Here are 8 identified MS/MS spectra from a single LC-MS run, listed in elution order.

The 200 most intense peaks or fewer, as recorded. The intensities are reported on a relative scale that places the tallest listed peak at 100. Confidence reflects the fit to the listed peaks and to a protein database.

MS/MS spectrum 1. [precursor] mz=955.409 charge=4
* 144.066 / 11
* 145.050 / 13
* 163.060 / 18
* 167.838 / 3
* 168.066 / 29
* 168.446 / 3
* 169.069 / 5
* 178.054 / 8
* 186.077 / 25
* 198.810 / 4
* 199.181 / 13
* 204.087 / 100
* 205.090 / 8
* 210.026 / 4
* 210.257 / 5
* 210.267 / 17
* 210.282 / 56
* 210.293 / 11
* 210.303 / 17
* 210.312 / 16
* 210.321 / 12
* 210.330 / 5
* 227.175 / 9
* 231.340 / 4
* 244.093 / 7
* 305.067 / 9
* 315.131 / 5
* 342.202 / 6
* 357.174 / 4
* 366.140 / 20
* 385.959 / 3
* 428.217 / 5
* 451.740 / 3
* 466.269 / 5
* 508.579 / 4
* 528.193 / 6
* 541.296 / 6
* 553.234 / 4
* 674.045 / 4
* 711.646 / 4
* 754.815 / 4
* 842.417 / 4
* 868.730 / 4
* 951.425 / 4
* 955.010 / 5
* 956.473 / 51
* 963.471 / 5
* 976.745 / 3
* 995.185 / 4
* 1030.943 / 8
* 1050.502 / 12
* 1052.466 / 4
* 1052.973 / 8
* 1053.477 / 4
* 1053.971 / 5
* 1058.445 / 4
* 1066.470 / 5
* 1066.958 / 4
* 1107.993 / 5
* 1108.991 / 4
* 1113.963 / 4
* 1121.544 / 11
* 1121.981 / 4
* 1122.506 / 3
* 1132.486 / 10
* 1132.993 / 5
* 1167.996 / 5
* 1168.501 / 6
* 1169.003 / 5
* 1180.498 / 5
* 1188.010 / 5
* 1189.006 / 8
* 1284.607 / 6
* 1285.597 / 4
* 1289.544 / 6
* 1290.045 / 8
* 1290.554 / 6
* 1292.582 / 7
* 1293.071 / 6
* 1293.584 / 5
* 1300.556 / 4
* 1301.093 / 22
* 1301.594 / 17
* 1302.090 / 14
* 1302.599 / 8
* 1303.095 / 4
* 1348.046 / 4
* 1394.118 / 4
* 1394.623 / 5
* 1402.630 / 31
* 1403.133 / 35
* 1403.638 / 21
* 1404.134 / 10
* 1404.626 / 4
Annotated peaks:
466.269	y_4
963.471	y_8
1050.502	y_9 +S
1121.544	y_10 +A
1284.607	y_11 +Y
1030.943	y_18 2+
1066.470	y_19 2+ +A
1188.010	y_21 2+ +DQ
227.175	b_2 +IL
342.202	b_3 +D
541.296	b_5 +QA
1121.981	y_20-NH3 2+
1300.556	b_12-NH3
199.181	a_2
144.066	HexNAc fragment
168.066	HexNAc-2H2O
186.077	HexNAc-H2O
204.087	HexNAc
366.140	HexHexNAc
528.193	Hex2HexNAc
1301.093	Y0 2+
1402.630	Y1 2+
244.093	int DQ
315.131	int DQA
357.174	int LDQ
428.217	int LDQA
169.069	HexNAc-2H2O 13C
205.090	HexNAc 13C
1301.594	Y0 2+ 13C
1302.090	Y0 2+ 13C2
1302.599	Y0 2+ 13C3
1403.133	Y1 2+ 13C
1403.638	Y1 2+ 13C2
1404.134	Y1 2+ 13C3
Peptide matches:
- ILDQAC[Carbamidomethyl]GTDN[Glycan:HexNAc2Hex5]QTYASSC[Carbamidomethyl]HLFATK as its M+1 isotope | good, 90%
PTMs: carbamidomethylation on C6, an N-glycan of composition HexNAc2Hex5 on N10 and carbamidomethylation on C17; Calculated mass: 3816.5864 Da; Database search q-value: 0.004

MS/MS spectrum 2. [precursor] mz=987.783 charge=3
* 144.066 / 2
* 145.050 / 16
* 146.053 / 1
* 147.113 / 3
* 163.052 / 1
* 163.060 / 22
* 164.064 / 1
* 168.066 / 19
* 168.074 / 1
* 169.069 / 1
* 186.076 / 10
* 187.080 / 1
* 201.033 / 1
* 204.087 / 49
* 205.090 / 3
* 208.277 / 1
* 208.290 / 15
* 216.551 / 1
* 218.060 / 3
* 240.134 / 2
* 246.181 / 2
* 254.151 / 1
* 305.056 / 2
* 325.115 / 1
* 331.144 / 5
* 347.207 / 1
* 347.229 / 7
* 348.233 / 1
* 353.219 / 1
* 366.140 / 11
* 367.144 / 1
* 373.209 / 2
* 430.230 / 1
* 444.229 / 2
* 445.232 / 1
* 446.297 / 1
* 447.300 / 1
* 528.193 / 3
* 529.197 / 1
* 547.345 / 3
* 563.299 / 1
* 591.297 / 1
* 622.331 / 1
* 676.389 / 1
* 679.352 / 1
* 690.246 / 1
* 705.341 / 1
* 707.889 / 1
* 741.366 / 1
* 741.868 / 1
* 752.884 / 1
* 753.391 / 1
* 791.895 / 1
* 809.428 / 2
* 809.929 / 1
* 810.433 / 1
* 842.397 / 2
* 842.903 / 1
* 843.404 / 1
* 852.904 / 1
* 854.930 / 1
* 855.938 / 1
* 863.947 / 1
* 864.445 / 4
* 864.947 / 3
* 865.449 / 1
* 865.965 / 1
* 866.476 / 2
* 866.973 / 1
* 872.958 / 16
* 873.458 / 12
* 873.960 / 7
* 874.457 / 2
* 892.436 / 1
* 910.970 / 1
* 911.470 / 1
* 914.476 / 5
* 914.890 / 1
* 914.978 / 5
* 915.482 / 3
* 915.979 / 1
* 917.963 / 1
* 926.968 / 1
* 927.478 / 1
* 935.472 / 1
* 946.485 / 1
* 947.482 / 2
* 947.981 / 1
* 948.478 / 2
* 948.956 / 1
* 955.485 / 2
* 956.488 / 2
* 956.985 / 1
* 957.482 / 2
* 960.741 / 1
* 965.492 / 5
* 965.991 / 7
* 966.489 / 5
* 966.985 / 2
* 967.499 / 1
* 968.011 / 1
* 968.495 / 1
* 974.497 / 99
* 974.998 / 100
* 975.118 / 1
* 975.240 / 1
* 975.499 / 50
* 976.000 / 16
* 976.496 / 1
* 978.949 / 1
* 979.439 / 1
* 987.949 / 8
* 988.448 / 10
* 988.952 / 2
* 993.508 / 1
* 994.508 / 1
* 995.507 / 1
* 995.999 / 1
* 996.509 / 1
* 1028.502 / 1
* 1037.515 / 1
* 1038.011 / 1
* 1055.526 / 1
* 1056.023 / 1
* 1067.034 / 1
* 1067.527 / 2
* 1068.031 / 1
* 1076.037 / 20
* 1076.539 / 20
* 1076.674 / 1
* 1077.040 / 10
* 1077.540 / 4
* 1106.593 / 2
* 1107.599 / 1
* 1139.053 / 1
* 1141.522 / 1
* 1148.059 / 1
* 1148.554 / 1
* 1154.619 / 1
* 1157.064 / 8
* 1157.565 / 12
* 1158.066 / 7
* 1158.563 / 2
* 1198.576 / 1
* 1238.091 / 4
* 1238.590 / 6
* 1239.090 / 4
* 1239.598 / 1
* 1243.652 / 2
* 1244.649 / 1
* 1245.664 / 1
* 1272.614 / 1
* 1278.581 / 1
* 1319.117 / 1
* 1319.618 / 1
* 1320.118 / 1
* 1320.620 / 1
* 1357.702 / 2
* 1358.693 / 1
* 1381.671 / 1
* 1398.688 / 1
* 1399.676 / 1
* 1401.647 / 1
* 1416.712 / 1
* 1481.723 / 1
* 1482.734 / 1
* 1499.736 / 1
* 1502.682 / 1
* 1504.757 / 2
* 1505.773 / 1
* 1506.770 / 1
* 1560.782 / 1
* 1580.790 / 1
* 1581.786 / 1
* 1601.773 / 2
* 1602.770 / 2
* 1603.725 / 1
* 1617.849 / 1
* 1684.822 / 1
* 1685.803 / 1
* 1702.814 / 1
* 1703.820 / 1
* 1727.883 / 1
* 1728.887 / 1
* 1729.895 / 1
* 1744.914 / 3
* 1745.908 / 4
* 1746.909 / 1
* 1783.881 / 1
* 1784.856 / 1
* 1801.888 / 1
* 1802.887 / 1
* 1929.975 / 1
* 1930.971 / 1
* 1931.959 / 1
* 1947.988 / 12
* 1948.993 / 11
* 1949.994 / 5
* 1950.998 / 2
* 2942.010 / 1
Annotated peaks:
147.113	y_1 +K
246.181	y_2 +V
347.229	y_3 +T
446.297	y_4 +V
547.345	y_5 +T
563.299	y_14 3+
218.060	b_2 +GC[Carbamidomethyl]
331.144	b_3 +L
444.229	b_4 +L
842.397	b_7 +FNH
955.485	b_8 +L
1481.723	b_13-H2O
144.066	HexNAc fragment
168.066	HexNAc-2H2O
186.076	HexNAc-H2O
204.087	HexNAc
366.140	HexHexNAc
528.193	Hex2HexNAc
872.958	Y0 2+
974.497	Y1 2+
1076.037	Y2 2+
1157.064	Y3 2+
1238.091	Y4 2+
1744.914	Y0
1947.988	Y1
169.069	HexNAc-2H2O 13C
187.080	HexNAc-H2O 13C
205.090	HexNAc 13C
348.233	y_3 13C
367.144	HexHexNAc 13C
445.232	b_4 13C
447.300	y_4 13C
529.197	Hex2HexNAc 13C
843.404	b_7 13C
873.458	Y0 2+ 13C
873.960	Y0 2+ 13C2
874.457	Y0 2+ 13C3
974.998	Y1 2+ 13C
975.499	Y1 2+ 13C2
976.000	Y1 2+ 13C3
1076.539	Y2 2+ 13C
1077.040	Y2 2+ 13C2
1077.540	Y2 2+ 13C3
1157.565	Y3 2+ 13C
1158.066	Y3 2+ 13C2
1158.563	Y3 2+ 13C3
1238.590	Y4 2+ 13C
1239.090	Y4 2+ 13C2
1239.598	Y4 2+ 13C3
1482.734	b_13-H2O 13C
1745.908	Y0 13C
1746.909	Y0 13C2
1948.993	Y1 13C
1949.994	Y1 13C2
1950.998	Y1 13C3
Peptide matches:
- GC[Carbamidomethyl]LLFNHLN[Glycan:HexNAc2Hex5]ETVTVK | good, 90%
PTMs: carbamidomethylation on C2 and an N-glycan of composition HexNAc2Hex5 on N9; Calculated mass: 2960.3207 Da; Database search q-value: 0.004

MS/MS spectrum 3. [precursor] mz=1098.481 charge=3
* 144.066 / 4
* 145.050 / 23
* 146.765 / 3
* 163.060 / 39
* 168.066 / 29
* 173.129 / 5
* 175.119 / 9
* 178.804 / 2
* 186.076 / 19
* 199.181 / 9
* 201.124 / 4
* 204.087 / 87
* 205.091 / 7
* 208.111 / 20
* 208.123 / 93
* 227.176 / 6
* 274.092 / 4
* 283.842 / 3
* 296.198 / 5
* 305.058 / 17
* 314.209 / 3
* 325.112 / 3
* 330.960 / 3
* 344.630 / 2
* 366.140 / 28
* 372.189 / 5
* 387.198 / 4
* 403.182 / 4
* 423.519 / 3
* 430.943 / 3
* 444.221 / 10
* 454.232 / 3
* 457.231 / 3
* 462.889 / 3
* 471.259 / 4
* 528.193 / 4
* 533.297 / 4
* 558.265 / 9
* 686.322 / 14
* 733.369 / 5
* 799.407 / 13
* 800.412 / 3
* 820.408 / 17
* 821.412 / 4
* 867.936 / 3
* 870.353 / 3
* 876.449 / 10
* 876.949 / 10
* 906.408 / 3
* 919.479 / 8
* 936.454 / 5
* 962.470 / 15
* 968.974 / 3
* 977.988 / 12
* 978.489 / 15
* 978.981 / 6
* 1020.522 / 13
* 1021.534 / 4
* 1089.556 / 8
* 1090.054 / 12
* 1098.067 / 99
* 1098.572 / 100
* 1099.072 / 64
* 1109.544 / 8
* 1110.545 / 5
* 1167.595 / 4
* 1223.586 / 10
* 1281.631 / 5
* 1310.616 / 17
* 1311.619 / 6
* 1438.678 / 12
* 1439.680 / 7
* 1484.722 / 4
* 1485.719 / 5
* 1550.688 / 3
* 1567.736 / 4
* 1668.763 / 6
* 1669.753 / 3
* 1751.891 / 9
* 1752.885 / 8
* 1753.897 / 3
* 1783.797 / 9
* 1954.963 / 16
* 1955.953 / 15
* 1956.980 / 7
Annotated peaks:
533.297	y_5
733.369	y_7 +AE
820.408	y_8 +S
919.479	y_9 +V
1020.522	y_10 +T
1167.595	y_11 +F
1281.631	y_12 +N
201.124	b_2 +SL
372.189	b_4 +GN
471.259	b_5 +V
454.232	b_5-NH3
173.129	a_2
144.066	HexNAc fragment
168.066	HexNAc-2H2O
186.076	HexNAc-H2O
204.087	HexNAc
366.140	HexHexNAc
528.193	Hex2HexNAc
876.449	Y0 2+
977.988	Y1 2+
1751.891	Y0
1954.963	Y1
205.091	HexNAc 13C
821.412	y_8 13C
876.949	Y0 2+ 13C
978.489	Y1 2+ 13C
1021.534	y_10 13C
1752.885	Y0 13C
1753.897	Y0 13C2
1955.953	Y1 13C
Peptide matches:
- SLGNVN[Glycan:HexNAc2Hex7]FTVSAEALDSK as its M+1 isotope | good, 90%
PTMs: an N-glycan of composition HexNAc2Hex7 on N6; Calculated mass: 3291.4023 Da; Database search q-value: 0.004

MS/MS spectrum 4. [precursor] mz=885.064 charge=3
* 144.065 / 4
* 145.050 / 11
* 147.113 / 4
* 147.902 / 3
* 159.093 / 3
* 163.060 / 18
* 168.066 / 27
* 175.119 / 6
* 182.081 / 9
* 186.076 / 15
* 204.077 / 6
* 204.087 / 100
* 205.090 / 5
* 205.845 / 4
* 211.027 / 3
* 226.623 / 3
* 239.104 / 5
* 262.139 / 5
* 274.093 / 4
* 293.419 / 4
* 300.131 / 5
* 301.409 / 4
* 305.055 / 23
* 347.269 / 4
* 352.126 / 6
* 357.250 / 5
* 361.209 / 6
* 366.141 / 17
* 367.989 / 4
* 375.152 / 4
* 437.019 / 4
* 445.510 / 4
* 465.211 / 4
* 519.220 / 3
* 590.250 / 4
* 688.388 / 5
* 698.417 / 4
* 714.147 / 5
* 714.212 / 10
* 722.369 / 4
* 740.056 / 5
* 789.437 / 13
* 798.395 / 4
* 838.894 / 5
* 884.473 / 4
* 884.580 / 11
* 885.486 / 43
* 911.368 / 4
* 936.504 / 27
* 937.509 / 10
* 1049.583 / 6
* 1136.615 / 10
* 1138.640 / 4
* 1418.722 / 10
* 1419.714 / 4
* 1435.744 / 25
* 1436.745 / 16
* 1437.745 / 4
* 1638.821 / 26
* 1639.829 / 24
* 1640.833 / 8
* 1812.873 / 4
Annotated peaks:
147.113	y_1 +K
262.139	y_2 +D
361.209	y_3 +V
688.388	y_6 +DLV
789.437	y_7 +T
936.504	y_8 +F
1049.583	y_9 +L
1136.615	y_10 +S
300.131	b_3 +GNQ
144.065	HexNAc fragment
168.066	HexNAc-2H2O
186.076	HexNAc-H2O
204.087	HexNAc
366.141	HexHexNAc
1435.744	Y0
1638.821	Y1
205.090	HexNAc 13C
937.509	y_8 13C
1436.745	Y0 13C
1437.745	Y0 13C2
1639.829	Y1 13C
1640.833	Y1 13C2
Peptide matches:
- GN[Glycan:HexNAc2Hex5]QSLFTDLVVDK as its M+1 isotope | good, 90%
PTMs: an N-glycan of composition HexNAc2Hex5 on N2; Calculated mass: 2651.1583 Da; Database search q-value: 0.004

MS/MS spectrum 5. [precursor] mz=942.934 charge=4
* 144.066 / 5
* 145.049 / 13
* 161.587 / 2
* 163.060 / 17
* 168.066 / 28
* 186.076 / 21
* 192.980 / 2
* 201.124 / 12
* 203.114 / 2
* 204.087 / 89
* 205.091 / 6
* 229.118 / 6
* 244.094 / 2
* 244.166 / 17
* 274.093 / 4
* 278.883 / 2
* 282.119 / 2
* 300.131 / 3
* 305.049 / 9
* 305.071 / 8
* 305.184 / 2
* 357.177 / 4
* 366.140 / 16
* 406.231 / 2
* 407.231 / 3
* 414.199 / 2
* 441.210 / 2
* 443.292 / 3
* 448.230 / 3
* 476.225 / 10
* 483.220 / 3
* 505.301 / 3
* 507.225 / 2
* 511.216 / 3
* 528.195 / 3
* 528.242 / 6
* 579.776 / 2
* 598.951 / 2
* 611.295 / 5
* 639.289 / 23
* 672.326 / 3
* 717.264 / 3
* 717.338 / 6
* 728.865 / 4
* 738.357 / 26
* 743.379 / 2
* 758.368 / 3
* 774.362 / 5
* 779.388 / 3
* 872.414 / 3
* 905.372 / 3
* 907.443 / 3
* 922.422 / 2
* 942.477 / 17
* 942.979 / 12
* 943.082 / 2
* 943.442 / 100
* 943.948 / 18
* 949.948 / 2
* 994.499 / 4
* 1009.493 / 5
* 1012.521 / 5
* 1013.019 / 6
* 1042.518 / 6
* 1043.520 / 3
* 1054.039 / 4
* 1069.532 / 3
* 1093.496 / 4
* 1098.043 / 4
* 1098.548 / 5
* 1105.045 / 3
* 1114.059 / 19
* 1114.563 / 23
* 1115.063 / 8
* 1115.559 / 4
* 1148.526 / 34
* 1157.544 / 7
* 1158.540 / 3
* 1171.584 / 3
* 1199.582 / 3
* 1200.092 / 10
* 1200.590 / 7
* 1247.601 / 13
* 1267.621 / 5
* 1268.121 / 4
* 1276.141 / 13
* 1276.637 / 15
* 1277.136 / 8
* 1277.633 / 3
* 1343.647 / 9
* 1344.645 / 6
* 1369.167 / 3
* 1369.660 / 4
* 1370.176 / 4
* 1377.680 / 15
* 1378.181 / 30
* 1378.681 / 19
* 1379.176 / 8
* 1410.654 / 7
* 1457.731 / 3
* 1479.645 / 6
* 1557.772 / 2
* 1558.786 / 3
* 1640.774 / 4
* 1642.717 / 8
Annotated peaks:
305.184	y_3 +SAK
406.231	y_4 +T
505.301	y_5 +V
872.414	y_8 +DHD
1042.518	y_10 +GI
1157.544	y_11 +D
1343.647	y_13 +SV
672.326	y_13 2+
728.865	y_14 2+ +I
1557.772	y_15 +T
779.388	y_15 2+
907.443	y_18 2+ +ANA
1012.521	y_20 2+ +PI
1069.532	y_21 2+ +N
1098.043	y_22 2+ +G
229.118	b_2 +DL
357.177	b_3 +Q
414.199	b_4 +G
528.242	b_5 +N
994.499	b_10
511.216	b_5-NH3
201.124	a_2
144.066	HexNAc fragment
168.066	HexNAc-2H2O
186.076	HexNAc-H2O
204.087	HexNAc
366.140	HexHexNAc
528.195	Hex2HexNAc
1148.526	Y5 3+
1276.141	Y0 2+
300.131	int QGN
205.091	HexNAc 13C
1013.019	y_20 2+ 13C
1043.520	y_10 13C
1098.548	y_22 2+ 13C
1158.540	y_11 13C
1276.637	Y0 2+ 13C
1277.136	Y0 2+ 13C2
1277.633	Y0 2+ 13C3
1344.645	y_13 13C
1558.786	y_15 13C
Peptide matches:
- DLQGNPIAN[Glycan:HexNAc2Hex5]ATISVDGIDHDVTSAK as its M+1 isotope | good, 90%
PTMs: an N-glycan of composition HexNAc2Hex5 on N9; Calculated mass: 3766.6790 Da; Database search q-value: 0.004

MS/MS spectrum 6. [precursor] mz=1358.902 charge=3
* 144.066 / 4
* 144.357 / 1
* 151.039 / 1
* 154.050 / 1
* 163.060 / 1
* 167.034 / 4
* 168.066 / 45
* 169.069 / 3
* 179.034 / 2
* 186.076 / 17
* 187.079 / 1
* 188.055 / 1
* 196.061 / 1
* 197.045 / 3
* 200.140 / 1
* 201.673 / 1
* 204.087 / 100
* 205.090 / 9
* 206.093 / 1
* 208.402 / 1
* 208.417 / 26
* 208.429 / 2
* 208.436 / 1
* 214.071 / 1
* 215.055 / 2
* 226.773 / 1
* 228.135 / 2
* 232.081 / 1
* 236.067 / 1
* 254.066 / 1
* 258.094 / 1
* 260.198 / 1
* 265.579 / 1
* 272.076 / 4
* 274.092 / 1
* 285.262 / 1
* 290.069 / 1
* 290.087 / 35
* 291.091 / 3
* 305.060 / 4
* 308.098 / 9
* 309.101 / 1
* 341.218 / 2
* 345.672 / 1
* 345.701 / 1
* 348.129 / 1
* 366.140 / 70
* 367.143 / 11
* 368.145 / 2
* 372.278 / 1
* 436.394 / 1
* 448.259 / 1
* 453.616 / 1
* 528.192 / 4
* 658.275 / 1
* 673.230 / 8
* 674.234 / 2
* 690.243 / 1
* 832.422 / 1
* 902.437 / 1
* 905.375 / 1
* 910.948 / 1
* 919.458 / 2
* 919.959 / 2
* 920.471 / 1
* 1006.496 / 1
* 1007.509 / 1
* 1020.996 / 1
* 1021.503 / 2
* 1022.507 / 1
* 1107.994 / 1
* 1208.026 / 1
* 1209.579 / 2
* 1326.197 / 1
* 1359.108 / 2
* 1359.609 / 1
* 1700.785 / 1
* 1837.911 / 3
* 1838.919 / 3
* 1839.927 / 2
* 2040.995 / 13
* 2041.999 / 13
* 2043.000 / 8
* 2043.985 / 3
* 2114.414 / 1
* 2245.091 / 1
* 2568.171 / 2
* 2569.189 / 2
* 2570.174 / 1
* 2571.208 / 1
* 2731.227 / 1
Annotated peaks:
260.198	y_2 +IK
448.259	y_4 +GM
1006.496	y_9
228.135	b_2 +NL
341.218	b_3 +I
919.458	b_8
200.140	a_2
144.066	HexNAc fragment
168.066	HexNAc-2H2O
186.076	HexNAc-H2O
204.087	HexNAc
290.087	NeuGc-H2O
308.098	NeuGc
366.140	HexHexNAc
528.192	Hex2HexNAc
1020.996	Y1 2+
1837.911	Y0
2040.995	Y1
2568.171	Y4
169.069	HexNAc-2H2O 13C
187.079	HexNAc-H2O 13C
205.090	HexNAc 13C
206.093	HexNAc 13C2
291.091	NeuGc-H2O 13C
309.101	NeuGc 13C
367.143	HexHexNAc 13C
368.145	HexHexNAc 13C2
1021.503	Y1 2+ 13C
1838.919	Y0 13C
1839.927	Y0 13C2
2041.999	Y1 13C
2043.000	Y1 13C2
2569.189	Y4 13C
2570.174	Y4 13C2
Peptide matches:
- NLINDYVSN[Glycan:HexNAc4Hex5NeuGc2]QTQGMIK | good, 90%
PTMs: an N-glycan of composition HexNAc4Hex5NeuGc2 on N9; Calculated mass: 4073.6663 Da; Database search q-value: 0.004

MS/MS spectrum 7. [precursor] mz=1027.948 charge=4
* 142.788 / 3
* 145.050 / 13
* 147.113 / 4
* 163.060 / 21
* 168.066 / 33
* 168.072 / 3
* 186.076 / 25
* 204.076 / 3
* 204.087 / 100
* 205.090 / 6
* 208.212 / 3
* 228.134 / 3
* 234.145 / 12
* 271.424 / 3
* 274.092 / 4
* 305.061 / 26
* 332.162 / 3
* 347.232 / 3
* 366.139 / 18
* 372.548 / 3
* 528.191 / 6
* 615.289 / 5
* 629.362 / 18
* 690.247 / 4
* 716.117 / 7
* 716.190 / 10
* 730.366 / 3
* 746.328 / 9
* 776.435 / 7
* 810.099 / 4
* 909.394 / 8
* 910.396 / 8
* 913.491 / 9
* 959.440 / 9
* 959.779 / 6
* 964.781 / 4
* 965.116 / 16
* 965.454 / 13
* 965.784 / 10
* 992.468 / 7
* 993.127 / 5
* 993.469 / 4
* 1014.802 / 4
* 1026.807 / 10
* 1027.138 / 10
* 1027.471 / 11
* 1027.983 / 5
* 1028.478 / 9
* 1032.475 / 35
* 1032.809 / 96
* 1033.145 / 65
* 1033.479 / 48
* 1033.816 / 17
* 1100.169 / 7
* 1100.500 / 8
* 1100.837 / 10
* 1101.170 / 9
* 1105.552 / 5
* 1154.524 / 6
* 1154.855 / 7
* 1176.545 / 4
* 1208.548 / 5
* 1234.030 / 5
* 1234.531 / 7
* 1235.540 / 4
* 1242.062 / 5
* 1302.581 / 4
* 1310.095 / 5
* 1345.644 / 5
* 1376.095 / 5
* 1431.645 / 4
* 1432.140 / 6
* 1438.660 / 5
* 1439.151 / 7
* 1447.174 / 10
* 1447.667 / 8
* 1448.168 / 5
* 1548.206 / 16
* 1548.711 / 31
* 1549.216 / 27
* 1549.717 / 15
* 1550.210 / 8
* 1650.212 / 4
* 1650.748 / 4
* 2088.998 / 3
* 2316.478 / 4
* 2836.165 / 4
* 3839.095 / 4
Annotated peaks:
147.113	y_1 +K
234.145	y_2 +S
347.232	y_3 +I
629.362	y_6 +PNA
776.435	y_7 +F
913.491	y_8 +H
1345.644	y_12
615.289	b_5
746.328	b_6 +M
909.394	b_7 +Y
332.162	b_3-H2O
168.066	HexNAc-2H2O
186.076	HexNAc-H2O
204.087	HexNAc
366.139	HexHexNAc
528.191	Hex2HexNAc
964.781	Y0 3+
1032.475	Y1 3+
1100.169	Y2 3+
1548.206	Y1 2+
228.134	int VQ
205.090	HexNAc 13C
910.396	b_7 13C
1032.809	Y1 3+ 13C
1033.145	Y1 3+ 13C2
1033.479	Y1 3+ 13C3
1100.500	Y2 3+ 13C
1100.837	Y2 3+ 13C2
1101.170	Y2 3+ 13C3
1548.711	Y1 2+ 13C
1549.216	Y1 2+ 13C2
1549.717	Y1 2+ 13C3
Peptide matches:
- YSVQHMYFTYN[Glycan:HexNAc2Hex5]LSDTEHFPNAISK | good, 90%
PTMs: an N-glycan of composition HexNAc2Hex5 on N11; Calculated mass: 4107.7453 Da; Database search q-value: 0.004

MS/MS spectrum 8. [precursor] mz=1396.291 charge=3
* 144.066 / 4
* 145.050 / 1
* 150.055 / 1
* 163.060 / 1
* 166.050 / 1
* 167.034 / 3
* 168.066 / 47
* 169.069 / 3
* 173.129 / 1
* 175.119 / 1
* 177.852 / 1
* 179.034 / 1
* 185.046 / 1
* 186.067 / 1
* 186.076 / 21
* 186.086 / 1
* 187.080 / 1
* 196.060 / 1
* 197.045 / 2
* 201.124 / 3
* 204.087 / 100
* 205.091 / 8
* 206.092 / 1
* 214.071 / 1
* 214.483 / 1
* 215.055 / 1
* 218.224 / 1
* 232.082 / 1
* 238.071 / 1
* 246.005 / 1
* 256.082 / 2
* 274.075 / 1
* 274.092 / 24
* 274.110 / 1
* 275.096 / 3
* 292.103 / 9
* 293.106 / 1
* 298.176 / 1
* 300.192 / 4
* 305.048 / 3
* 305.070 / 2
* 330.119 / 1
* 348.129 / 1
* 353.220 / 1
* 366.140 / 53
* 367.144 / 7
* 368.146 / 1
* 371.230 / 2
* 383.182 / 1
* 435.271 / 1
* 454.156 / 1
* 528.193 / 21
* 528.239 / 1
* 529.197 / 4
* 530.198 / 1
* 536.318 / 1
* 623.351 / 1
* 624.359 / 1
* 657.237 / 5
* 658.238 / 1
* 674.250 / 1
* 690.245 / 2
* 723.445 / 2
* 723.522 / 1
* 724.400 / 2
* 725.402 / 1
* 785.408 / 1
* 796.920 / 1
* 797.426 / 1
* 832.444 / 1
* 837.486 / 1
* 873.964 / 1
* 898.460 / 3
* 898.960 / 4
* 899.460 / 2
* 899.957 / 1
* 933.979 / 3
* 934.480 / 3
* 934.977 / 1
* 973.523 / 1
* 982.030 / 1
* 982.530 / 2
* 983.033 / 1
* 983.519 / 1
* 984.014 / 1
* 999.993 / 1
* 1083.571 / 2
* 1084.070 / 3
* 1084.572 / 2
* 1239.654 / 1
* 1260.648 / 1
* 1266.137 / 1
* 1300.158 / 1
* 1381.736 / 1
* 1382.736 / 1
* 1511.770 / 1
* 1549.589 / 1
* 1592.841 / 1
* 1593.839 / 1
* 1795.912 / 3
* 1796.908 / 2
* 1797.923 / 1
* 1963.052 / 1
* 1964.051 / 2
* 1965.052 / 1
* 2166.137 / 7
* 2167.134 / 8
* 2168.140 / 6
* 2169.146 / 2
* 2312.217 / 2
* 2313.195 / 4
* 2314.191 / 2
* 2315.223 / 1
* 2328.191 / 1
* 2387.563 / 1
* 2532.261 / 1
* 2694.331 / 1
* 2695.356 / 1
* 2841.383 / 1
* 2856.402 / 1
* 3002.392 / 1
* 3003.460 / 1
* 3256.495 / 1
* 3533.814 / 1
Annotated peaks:
435.271	y_3 +FLR
623.351	y_5 +ST
724.400	y_6 +T
201.124	b_2 +TV
300.192	b_3 +V
371.230	b_4 +A
173.129	a_2
144.066	HexNAc fragment
168.066	HexNAc-2H2O
186.076	HexNAc-H2O
204.087	HexNAc
274.092	NeuAc-H2O
292.103	NeuAc
366.140	HexHexNAc
528.193	Hex2HexNAc
657.237	HexHexNAcNeuAc
982.030	Y0 2+
1083.571	Y1 2+
2166.137	Y1
169.069	HexNAc-2H2O 13C
187.080	HexNAc-H2O 13C
205.091	HexNAc 13C
206.092	HexNAc 13C2
275.096	NeuAc-H2O 13C
293.106	NeuAc 13C
367.144	HexHexNAc 13C
368.146	HexHexNAc 13C2
529.197	Hex2HexNAc 13C
530.198	Hex2HexNAc 13C2
624.359	y_5 13C
658.238	HexHexNAcNeuAc 13C
725.402	y_6 13C
982.530	Y0 2+ 13C
983.033	Y0 2+ 13C2
1084.070	Y1 2+ 13C
1084.572	Y1 2+ 13C2
2167.134	Y1 13C
2168.140	Y1 13C2
2169.146	Y1 13C3
Peptide matches:
- TVVAPSTEGGLN[Glycan:HexNAc4Hex6Fuc1NeuAc1]LTSTFLR as its M+2 isotope | good, 90%
PTMs: an N-glycan of composition HexNAc4Hex6Fuc1NeuAc1 on N12; Calculated mass: 4183.8300 Da; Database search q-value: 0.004

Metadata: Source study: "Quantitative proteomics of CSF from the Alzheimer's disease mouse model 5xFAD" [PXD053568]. The origin of the sample is Mus musculus. The sample: material: cerebrospinal fluid. The proteins underwent trypsin digestion. Spectra from Q Exactive HF, fragmentation method HCD.